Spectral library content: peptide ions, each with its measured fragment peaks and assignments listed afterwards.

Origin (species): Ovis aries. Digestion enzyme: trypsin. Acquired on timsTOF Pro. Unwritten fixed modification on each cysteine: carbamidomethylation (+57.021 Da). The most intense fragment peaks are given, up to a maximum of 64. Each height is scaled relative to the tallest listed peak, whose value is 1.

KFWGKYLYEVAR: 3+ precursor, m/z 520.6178
229.129;0.08 (y2-NH3+)
246.156;0.13 (y2+)
307.163;0.18
320.291;0.13
323.416;0.11
334.154;0.08 (int FW)
345.226;0.12 (y3+)
363.143;0.13
369.030;0.24
370.143;0.11
372.205;0.12 (int WGK)
375.724;0.10
382.852;0.17
397.212;0.11 (b6-NH3++)
416.166;0.11
416.629;0.09
439.758;0.21
440.159;0.11
448.264;0.12
448.768;0.15
456.659;0.08
460.054;0.13
462.052;0.14
465.752;0.09
466.164;0.11
474.267;0.76 (y4+)
493.191;0.10
498.281;0.09
504.275;0.14
514.946;0.16 (parent-NH3+++)
515.290;0.09
522.294;0.12
526.242;0.08
527.150;0.10
530.291;0.10
536.264;0.10
570.179;0.13
583.229;0.09
611.141;0.11
625.158;0.13
625.320;0.14
630.349;0.09 (b5-NH3+)
634.828;0.17
637.333;1.00 (y5+)
641.916;0.11
642.842;0.18 (y10++)
643.359;0.16
647.378;0.23
648.367;0.10
649.371;0.12
672.278;0.11
694.197;0.13
721.838;0.09
722.881;0.09
750.414;0.64 (y6+)
751.408;0.11
761.396;0.09
795.416;0.10
906.486;0.09 (b7-NH3+)
913.476;0.28 (y7+)
923.480;0.17
924.458;0.08
1098.595;0.34 (y9+)
1294.646;0.11
Estimated probability: 99%